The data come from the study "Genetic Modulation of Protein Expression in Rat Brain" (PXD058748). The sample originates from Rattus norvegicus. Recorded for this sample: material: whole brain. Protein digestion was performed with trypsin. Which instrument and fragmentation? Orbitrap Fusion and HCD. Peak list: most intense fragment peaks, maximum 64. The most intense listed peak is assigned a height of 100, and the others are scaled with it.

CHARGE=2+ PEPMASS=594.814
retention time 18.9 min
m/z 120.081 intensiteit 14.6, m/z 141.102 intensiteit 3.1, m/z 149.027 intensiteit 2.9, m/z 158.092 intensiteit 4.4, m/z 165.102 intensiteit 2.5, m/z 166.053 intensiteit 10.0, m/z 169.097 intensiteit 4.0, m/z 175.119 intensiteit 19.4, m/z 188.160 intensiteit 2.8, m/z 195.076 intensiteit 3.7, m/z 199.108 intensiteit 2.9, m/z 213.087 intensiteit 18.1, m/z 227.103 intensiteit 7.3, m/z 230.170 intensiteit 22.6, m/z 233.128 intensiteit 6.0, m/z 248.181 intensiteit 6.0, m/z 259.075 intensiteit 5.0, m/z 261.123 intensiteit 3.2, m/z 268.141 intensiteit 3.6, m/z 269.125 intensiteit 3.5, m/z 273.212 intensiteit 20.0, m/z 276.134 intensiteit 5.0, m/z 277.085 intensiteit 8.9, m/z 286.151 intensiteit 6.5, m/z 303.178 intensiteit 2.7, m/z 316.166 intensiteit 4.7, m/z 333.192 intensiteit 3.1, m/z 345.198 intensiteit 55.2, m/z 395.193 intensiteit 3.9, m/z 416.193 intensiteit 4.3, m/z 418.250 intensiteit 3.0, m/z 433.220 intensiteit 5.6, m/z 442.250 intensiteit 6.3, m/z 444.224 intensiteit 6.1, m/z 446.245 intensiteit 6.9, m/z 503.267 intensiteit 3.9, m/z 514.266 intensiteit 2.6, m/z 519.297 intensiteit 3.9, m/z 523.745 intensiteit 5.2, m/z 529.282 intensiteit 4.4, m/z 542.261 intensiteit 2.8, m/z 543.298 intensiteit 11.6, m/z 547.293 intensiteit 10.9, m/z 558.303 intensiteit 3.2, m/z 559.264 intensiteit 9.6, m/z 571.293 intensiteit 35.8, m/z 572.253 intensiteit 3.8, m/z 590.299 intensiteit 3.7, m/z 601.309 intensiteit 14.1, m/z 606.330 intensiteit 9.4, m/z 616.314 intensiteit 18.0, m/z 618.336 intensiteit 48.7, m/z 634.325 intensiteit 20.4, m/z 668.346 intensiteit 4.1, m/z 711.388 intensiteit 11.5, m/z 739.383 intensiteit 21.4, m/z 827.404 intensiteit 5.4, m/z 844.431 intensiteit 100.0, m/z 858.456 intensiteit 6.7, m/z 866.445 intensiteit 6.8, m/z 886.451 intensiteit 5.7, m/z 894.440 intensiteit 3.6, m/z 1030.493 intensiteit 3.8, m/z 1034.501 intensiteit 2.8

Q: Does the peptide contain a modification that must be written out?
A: The answer is yes: a TMT 6/10/11-plex tag on the N-terminus.

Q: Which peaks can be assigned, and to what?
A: 120.081 is imm F, 141.102 is internal-PA-CO, 158.092 is y1-NH3, 169.097 is internal-PA, 175.119 is y1, 199.108 is internal-PE-CO, 227.103 is internal-PE, 230.170 is tag ion, 276.134 is internal-FQ, 286.151 is y2-NH3, 303.178 is y2, 316.166 is internal-PAF, 345.198 is b1, 395.193 is internal-PEPA, 433.220 is y3-NH3, 442.250 is b2, 444.224 is internal-PAFQ, 542.261 is internal-PEPAF, 543.298 is a3, 571.293 is b3, 601.309 is y5-NH3, 618.336 is y5, 668.346 is b4, 711.388 is a5, 739.383 is b5, 827.404 is y7-NH3, 844.431 is y7, 858.456 is a6, 886.451 is b6

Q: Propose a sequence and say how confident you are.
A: [+229.1629]-DPEPAFQR (0.99)

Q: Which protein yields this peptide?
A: SLIT-ROBO Rho GTPase-activating protein 2 (Srgap2, D4A208), residues 1003 to 1010; the same sequence is also encoded elsewhere (other genes: 1).

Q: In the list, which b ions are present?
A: b1, b2, b3, b4, b5 and b6.

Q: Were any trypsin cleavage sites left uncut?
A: No missed sites.

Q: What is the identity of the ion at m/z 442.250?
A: The peak at m/z 442.250 is the ion b2, which here means the first 2 residues (DP), charge 1+.